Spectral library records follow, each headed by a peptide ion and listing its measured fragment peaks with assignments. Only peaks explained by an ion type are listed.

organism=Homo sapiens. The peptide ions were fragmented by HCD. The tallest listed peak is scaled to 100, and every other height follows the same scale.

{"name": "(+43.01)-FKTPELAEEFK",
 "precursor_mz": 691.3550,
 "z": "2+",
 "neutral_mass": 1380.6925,
 "msms": {"120.081": [100, "immonium F"],"129.102": [40, "y1-H2O"],"130.086": [8, "y1-NH3"],"147.112": [11, "y1"],"171.112": [2, "internal-TP-CO"],"199.108": [5, "internal-TP"],"227.102": [10, "internal-PE"],"276.170": [21, "y2-H2O"],"294.181": [20, "y2"],"302.150": [40, "b2-NH3"],"310.140": [4, "internal-TPE-H2O"],"319.176": [35, "b2"],"328.150": [5, "internal-TPE"],"340.185": [9, "internal-PEL"],"403.197": [28, "b3-NH3"],"405.212": [6, "y3-H2O"],"420.223": [24, "b3"],"423.222": [9, "y3"],"441.232": [2, "internal-TPEL"],"481.744": [18, "y8++"],"523.266": [13, "y9-H2O++"],"532.267": [6, "y9++"],"540.264": [7, "internal-PELAE"],"552.266": [9, "y4"],"623.302": [16, "y5"],"669.310": [9, "internal-PELAEE"],"736.386": [16, "y6"],"865.428": [9, "y7"],"962.482": [82, "y8"],"1045.515": [7, "y9-H2O"],"1063.529": [51, "y9"]}}
P(correct): 99%

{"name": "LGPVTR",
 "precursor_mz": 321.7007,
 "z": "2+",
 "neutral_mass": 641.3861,
 "msms": {"127.087": [3, "internal-GP-CO"],"143.118": [5, "a2"],"155.081": [3, "internal-GP"],"169.134": [15, "internal-PV-CO"],"171.113": [14, "b2"],"175.119": [19, "y1"],"197.129": [5, "internal-PV"],"236.648": [89, "y4++"],"259.141": [4, "y2-NH3"],"265.158": [11, "y5++"],"276.166": [32, "y2"],"375.236": [47, "y3"],"472.288": [67, "y4"],"512.286": [3, "y5-NH3"],"529.310": [100, "y5"]}}
P(correct): 99%

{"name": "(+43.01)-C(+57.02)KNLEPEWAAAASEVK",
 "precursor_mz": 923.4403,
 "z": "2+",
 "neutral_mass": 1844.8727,
 "msms": {"129.102": [4, "y1-H2O"],"133.043": [12, "immonium C(cam)"],"147.113": [3, "y1"],"228.134": [4, "internal-NL"],"246.181": [5, "y2"],"315.111": [10, "b2-NH3"],"332.137": [18, "b2"],"357.176": [4, "internal-NLE"],"413.180": [3, "internal-PEW"],"429.154": [20, "b3-NH3"],"446.181": [22, "b3"],"462.256": [7, "y4"],"484.219": [3, "internal-PEWA"],"531.270": [4, "y10++"],"533.293": [9, "y5"],"542.239": [11, "b4-NH3"],"555.260": [3, "internal-PEWAA"],"559.266": [14, "b4"],"604.332": [9, "y6"],"671.281": [7, "b5-NH3"],"675.366": [10, "y7"],"688.307": [9, "b5"],"746.406": [9, "y8"],"932.481": [7, "y9"],"1158.578": [100, "y11"],"1269.617": [5, "y12-H2O"],"1287.620": [21, "y12"],"1400.705": [10, "y13"],"1514.743": [12, "y14"]}}
P(correct): 99%

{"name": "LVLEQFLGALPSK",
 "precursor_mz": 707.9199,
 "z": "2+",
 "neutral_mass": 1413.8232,
 "msms": {"120.081": [5, "immonium F"],"129.103": [8, "y1-H2O"],"130.087": [3, "y1-NH3"],"147.114": [9, "y1"],"157.097": [3, "internal-PS-CO"],"185.092": [3, "internal-PS"],"185.165": [75, "a2"],"213.160": [52, "b2"],"215.140": [14, "internal-LE-CO"],"234.145": [16, "y2"],"240.098": [3, "internal-EQ-H2O"],"242.151": [3, "internal-LGA"],"243.134": [19, "internal-LE"],"258.109": [3, "internal-EQ"],"313.188": [9, "y3-H2O"],"326.245": [7, "b3"],"331.198": [100, "y3"],"371.192": [12, "internal-LEQ"],"389.219": [7, "internal-QFL"],"426.271": [3, "y4-H2O"],"444.282": [19, "y4"],"471.776": [7, "y9-H2O++"],"472.265": [3, "y9-NH3++"],"515.320": [5, "y5"],"518.264": [3, "internal-LEQF"],"572.341": [31, "y6"],"685.423": [22, "y7"],"832.496": [15, "y8"],"942.543": [3, "y9-H2O"],"943.526": [8, "y9-NH3"],"960.558": [9, "y9"],"1071.593": [4, "y10-H2O"],"1089.594": [8, "y10"],"1090.600": [9, "y10 iso1"],"1202.688": [9, "y11"]}}
P(correct): 99%